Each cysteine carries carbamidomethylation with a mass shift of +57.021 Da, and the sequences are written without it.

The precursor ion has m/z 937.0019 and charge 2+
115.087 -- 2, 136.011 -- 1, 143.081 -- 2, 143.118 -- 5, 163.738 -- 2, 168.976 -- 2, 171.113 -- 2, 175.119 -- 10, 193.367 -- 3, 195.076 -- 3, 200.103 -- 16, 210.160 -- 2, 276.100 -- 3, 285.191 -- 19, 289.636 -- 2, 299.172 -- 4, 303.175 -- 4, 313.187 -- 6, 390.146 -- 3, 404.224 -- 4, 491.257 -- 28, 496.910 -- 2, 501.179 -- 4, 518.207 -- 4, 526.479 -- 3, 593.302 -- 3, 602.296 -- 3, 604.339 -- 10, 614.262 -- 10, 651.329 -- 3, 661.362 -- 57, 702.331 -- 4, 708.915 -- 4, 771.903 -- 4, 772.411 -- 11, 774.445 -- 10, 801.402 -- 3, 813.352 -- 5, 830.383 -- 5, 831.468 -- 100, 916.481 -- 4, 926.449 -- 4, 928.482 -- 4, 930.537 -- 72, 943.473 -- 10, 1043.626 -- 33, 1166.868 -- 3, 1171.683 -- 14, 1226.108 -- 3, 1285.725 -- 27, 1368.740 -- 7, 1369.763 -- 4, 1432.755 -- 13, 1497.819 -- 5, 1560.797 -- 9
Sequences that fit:
  AAGIQM[Oxidation]NQIVGLGISTQR	very strong
Molecular formula: C78H137N25O26S | Mass error: +0.3 ppm | Share of listed intensity explained: 85% | Backbone bonds with an ion: 16 of 17 | Protein match: Glycerol kinase 5 (GK5, Q6ZS86) | Residues: 81-98 | Organism: Homo sapiens | Measured neutral mass: 1871.989 Da | Stretches of unproven order: none
Peak identities: 115.09 is a2, 143.08 is b2, 143.12 is int GI-CO, 171.11 is int GI, 175.12 is y1, 200.10 is b3, 276.10 is int QM[Oxidation], 285.19 is a4, 299.17 is int GIQ, 303.18 is y2, 313.19 is b4, 390.15 is int QM[Oxidation]N, 404.22 is y3, 491.26 is y4, 518.21 is int QM[Oxidation]NQ, 604.34 is y5, 661.36 is y6, 702.33 is b7, 771.90 is y14-H2O++, 774.45 is y7, 813.35 is b8-NH3, 830.38 is b8, 831.47 is y8, 926.45 is b9-NH3, 928.48 is p-NH3++, 930.54 is y9, 943.47 is b9, 1043.63 is y10, 1171.68 is y11, 1285.73 is y12, 1432.76 is y13, 1560.80 is y14

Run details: The sample originates from Homo sapiens. The proteins were cleaved with trypsin. The spectra were recorded with HCD fragmentation.